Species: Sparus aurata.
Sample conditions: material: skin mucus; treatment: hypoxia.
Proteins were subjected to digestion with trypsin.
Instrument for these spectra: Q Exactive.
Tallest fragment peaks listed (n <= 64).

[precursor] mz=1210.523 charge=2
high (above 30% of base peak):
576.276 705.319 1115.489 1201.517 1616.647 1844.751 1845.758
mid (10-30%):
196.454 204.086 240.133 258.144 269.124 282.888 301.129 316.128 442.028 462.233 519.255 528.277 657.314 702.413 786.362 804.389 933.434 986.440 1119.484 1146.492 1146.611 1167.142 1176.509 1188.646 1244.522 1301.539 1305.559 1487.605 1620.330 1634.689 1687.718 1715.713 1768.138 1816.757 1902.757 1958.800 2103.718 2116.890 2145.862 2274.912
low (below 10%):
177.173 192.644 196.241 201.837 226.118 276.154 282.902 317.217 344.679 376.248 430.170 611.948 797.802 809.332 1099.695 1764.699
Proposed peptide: ERLEEEAEEEGGEEVEGGWEK
Match confidence: very strong, 99%
Monoisotopic mass: 2419.0299 Da
Matched intensity: 69%
Cleavages seen: 14 of 20
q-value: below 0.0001
Source protein: Eukaryotic translation initiation factor 3 subunit C (EIF3C, A0A671YKL5)
Residues: 284-304
Organism: Sparus aurata
Peak identities: y2-H2O+ at 258.144, b2-NH3+ at 269.124, y2+ at 276.154, GGW internal at 301.129, WE internal at 316.128, EGGW internal at 430.170, y3+ at 462.233, y4+ at 519.255, b4+ at 528.277, y5+ at 576.276, b5+ at 657.314, y6+ at 705.319, b6+ at 786.362, y7+ at 804.389, y15-NH3++ at 809.332, y8+ at 933.434, b8+ at 986.440, b9+ at 1115.489, y10+ at 1119.484, y11+ at 1176.509, p-H2O++ at 1201.517, b10+ at 1244.522, b11+ at 1301.539, y12+ at 1305.559, b13+ at 1487.605, b14+ at 1616.647, y15+ at 1634.689, a15+ at 1687.718, b15+ at 1715.713, a16+ at 1816.757, b16+ at 1844.751, b16+ M+1 at 1845.758, b18+ at 1958.800, y19-H2O+ at 2116.890